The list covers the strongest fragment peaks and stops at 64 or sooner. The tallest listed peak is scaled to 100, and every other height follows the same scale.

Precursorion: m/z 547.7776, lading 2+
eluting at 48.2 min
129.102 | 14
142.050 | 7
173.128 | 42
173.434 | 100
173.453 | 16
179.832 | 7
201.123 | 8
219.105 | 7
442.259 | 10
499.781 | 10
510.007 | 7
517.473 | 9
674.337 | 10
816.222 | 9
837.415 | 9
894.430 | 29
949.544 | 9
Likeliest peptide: TVGYGDQINK
Conf.: fairly confident, 90%
Runners-up: none in contention
Calculated monoisotopic mass: 1093.5404 Da; Precursor error: +0.2 ppm; Intensity explained: 37%; Bond coverage: 3 of 9; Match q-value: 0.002; Protein: Septin-14 (Septin14, Q9DA97); Protein positions: 111-120; Species: Mus musculus; Order taken from the database: T1-V2, G5-K10
Matched peaks:
| m/z | ion |
|---|---|
| 129.102 | y1-H2O |
| 173.128 | a2 |
| 201.123 | b2 |
| 674.337 | y6 |
| 837.415 | y7 |
| 894.430 | y8 |

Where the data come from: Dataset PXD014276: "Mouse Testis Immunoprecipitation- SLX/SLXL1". Sample origin: Mus musculus. Sample conditions: material: testis lysate; treatment: SLX/SLXL1 antibody immunoprecipitation. Proteins were digested with trypsin. Precursor fragmentation: HCD.